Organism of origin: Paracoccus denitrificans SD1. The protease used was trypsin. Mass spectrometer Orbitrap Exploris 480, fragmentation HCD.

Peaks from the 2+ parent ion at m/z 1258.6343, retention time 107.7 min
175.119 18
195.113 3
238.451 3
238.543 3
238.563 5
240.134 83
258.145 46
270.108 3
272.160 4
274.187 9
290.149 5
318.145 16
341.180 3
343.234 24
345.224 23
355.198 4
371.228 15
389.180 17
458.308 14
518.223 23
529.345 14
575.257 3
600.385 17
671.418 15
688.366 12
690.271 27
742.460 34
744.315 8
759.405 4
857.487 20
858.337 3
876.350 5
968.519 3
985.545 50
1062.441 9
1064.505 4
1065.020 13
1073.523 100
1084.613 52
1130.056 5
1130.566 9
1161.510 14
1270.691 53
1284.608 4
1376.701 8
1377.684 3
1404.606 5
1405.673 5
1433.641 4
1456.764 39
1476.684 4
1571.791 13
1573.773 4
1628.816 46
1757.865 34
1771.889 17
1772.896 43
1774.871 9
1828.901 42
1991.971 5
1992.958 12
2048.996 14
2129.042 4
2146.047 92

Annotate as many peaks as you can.
| m/z | ion |
|---|---|
| 1073.523 | y20²⁺ |
| 2146.047 | y20 |
| 240.134 | b3-H2O |
| 1270.691 | y12 |
| 1084.613 | y11 |
| 985.545 | y10 |
| 258.145 | b3 |
| 1628.816 | y15 |
| 1828.901 | y17 |
| 1456.764 | y13 |
| 742.460 | y8 |
| 1757.865 | y16 |
| 343.234 | a4 |
| 345.224 | y3 |
| 518.223 | internal-PGYAE |
| 857.487 | y9 |
| 175.119 | y1 |
| 600.385 | y6 |
| 389.180 | internal-PGYA |
| 318.145 | internal-PGY |
| 671.418 | y7 |
| 371.228 | b4 |
| 529.345 | y5 |
| 458.308 | y4 |
| 2048.996 | y19 |
| 1571.791 | y14 |
| 1065.020 | y20-NH3²⁺ |
| 688.366 | b7 |
| 1130.566 | y21²⁺ iso1 |
| 274.187 | y2 |
| 1991.971 | y18 |
| 1130.056 | y21²⁺ |
| 1064.505 | y20-H2O²⁺ |
| 272.160 | internal-SAL |
| 759.405 | b8 |
| 2129.042 | y20-NH3 |
| 968.519 | y10-NH3 |

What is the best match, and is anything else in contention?
VSALPGYAEGDWWVQDAAAALAVR
Match confidence: 99%

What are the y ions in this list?
y1, y2, y3, y4, y5, y6, y7, y8, y9, y10, y11, y12, y13, y14, y15, y16, y17, y18, y19, y20 and y21.

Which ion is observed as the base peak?
At m/z 1073.523: y20²⁺, corresponding to the last 20 residues (PGYAEGDWWVQDAAAALAVR), charge 2+.

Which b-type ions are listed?
b3, b4, b7 and b8.

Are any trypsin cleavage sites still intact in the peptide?
No missed sites.